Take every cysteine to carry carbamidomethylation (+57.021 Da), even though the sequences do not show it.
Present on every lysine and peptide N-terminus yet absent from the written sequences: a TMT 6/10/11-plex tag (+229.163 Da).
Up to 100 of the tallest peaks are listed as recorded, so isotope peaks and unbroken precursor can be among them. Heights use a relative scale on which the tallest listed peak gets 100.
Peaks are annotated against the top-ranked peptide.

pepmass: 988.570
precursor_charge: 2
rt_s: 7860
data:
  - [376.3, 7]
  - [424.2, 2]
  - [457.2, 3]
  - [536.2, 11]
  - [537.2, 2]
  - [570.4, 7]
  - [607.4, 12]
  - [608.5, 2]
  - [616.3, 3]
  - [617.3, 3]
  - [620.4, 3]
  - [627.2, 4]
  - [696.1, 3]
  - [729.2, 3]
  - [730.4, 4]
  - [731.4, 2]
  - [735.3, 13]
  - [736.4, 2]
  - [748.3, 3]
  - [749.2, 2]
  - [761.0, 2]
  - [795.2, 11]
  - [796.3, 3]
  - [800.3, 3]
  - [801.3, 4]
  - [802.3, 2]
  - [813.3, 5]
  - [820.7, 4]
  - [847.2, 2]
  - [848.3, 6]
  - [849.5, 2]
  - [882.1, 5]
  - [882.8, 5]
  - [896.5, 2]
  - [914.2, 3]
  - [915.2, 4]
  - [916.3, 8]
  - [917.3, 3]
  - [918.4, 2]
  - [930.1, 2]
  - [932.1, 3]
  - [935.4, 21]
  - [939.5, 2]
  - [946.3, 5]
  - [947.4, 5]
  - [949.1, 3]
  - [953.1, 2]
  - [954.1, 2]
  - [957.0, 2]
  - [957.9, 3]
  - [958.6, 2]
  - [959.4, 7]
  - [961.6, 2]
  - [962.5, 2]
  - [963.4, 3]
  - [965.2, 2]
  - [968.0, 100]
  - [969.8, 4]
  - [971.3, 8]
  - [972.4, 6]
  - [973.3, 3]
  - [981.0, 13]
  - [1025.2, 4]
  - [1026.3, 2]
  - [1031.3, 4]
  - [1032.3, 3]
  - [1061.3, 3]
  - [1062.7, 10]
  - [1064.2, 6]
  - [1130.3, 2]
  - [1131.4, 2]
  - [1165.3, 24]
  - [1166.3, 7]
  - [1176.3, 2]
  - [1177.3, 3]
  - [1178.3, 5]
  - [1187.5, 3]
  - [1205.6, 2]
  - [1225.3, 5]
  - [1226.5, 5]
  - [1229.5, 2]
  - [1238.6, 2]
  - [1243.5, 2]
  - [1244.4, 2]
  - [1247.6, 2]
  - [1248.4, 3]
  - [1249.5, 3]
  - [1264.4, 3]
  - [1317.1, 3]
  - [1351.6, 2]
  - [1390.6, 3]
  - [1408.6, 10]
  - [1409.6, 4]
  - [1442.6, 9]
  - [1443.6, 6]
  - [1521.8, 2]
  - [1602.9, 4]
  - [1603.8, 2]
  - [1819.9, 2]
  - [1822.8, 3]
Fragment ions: 376.3 y1 +K | 616.3 b4 | 730.4 y5-H2O
Candidate sequences: {"GVETIAN[+0.9840]DVVSLATK": "less likely, 35%"}

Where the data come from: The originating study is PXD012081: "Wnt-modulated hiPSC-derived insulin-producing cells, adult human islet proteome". Taxonomy: Homo sapiens. Sample conditions: run type: fraction series; material: hiPSC-derived pancreatic endocrine cells and adult pancreatic islets (mixed in TMT pool); extract: basic pH reversed-phase peptide fraction. Digest: trypsin. Fragmentation was carried out by CID, with Orbitrap Fusion as the instrument. Fragments were measured at unit resolution, so match them within 0.5 m/z.